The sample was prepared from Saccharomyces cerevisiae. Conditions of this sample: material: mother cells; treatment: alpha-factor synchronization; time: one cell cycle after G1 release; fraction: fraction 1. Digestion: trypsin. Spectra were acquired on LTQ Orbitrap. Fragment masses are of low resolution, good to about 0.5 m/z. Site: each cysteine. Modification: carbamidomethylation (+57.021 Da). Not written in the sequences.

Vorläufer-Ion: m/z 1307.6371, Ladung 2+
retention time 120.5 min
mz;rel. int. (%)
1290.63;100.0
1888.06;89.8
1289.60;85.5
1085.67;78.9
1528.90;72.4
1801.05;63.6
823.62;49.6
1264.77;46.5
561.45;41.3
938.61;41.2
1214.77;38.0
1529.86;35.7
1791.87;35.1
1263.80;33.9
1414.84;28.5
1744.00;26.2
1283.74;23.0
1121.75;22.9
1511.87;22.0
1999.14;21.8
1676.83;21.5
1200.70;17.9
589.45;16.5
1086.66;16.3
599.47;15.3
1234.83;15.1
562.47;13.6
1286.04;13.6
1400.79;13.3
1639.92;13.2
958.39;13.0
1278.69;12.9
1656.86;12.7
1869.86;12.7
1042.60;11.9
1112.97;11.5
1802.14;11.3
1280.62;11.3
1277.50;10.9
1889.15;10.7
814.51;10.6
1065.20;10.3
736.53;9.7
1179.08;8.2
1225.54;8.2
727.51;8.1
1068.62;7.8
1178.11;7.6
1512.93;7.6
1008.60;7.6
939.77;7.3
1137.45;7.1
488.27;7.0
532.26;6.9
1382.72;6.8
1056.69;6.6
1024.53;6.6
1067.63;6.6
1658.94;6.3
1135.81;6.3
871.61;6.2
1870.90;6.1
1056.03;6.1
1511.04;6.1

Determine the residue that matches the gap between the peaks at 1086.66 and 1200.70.
The peaks are 114.04 apart, matching asparagine (N) with residue mass 114.04.

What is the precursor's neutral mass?
2613.260 Da = 2 × (m/z − 1.00728).

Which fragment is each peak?
y4: 488.27
y5: 589.45
b5: 599.47
b6: 727.51
y6: 736.53
b7: 814.51
y7: 823.62
b8: 871.61
y8: 938.61
y8+i: 939.77
y18^2: 1008.60
y19^2: 1065.20
y9-18: 1067.63
y9: 1085.67
b10: 1086.66
y20^2: 1121.75
y21^2: 1179.08
b11: 1200.70
y10: 1214.77
y11-18: 1283.74
b13-18: 1382.72
b13: 1400.79
y12: 1414.84
y13-18: 1511.04
b14-18 or y13-17: 1511.87
y13: 1528.90
y14-17: 1639.92
y14: 1656.86
b15-18: 1658.94
b15: 1676.83
y15: 1744.00
b16: 1791.87
y16: 1801.05
y16+i: 1802.14
y17: 1888.06
y17+i: 1889.15
y18-17: 1999.14

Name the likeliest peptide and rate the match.
AWDLLQSGSQNISEFDSFTDILK [confident]

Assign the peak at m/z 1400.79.
You are looking at b13 at m/z 1400.79, which corresponds to the first 13 residues (AWDLLQSGSQNIS), charge 1+.

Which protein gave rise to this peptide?
26S proteasome regulatory subunit RPN12 (RPN12, P32496), residues 160 to 182.

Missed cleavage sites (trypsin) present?
No missed cleavages.